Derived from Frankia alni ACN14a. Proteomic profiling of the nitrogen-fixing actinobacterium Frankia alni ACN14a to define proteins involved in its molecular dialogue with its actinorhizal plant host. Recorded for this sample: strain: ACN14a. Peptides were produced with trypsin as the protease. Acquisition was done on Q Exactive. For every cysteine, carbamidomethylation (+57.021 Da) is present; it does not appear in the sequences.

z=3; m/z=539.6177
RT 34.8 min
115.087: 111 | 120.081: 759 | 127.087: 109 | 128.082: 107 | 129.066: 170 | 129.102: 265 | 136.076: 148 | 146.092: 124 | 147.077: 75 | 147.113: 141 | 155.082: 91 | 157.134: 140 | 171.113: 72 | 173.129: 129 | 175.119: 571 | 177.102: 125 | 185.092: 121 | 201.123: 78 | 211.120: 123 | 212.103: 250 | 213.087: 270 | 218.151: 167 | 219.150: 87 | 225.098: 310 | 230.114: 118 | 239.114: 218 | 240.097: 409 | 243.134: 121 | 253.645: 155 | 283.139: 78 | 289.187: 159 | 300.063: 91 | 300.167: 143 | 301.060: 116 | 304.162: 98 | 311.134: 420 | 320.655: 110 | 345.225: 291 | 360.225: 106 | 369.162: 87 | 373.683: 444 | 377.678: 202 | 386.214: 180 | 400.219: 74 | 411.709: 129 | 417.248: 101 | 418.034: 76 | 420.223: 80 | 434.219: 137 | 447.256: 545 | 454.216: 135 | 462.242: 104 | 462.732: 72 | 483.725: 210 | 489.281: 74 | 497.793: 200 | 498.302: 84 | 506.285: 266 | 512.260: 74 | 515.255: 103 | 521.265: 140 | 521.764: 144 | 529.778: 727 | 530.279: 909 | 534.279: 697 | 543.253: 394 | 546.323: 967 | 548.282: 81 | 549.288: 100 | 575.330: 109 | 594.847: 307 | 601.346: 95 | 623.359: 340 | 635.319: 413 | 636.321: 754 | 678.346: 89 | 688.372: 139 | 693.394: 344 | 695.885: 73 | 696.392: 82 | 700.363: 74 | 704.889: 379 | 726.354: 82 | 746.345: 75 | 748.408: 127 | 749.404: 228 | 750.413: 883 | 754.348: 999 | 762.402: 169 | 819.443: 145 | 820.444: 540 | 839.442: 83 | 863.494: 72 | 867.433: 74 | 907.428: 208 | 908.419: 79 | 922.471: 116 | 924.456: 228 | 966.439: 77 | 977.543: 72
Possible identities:
- AERGEPNLGFVSAAAK (99%)
Molecular formula: C70H113N21O23 | Calculated monoisotopic mass: 1615.8318 Da | Intensity explained: 35% | Precursor neutral mass: 1615.831 Da
What each peak is: Imm-F (120.08), y1-H2O+ (129.10), y1+ (147.11), y2-NH3+ (201.12), internal SAA-H2O (212.10), y2+ (218.15), internal SAA (230.11), y3+ (289.19), b6++ (320.66), y4+ (360.23), b7-NH3++ (369.16), b7++ (377.68), b8++ (434.22), y5+ (447.26), b9-NH3++ (454.22), b9++ (462.73), a5+ (515.26), b5+ (543.25), y6+ (546.32), y7+ (693.39), a7+ (726.35), y8+ (750.41), b7+ (754.35), a8+ (839.44), y9+ (863.49), b8+ (867.43), b9-NH3+ (907.43), b9+ (924.46), y10+ (977.54)
Likely co-fragmented peptide: QQAISMLER [z=2] - y1+ (175.12), y2+ (304.16), y3+ (417.25), y5+ (635.32), y6+ (748.41), y7+ (819.44)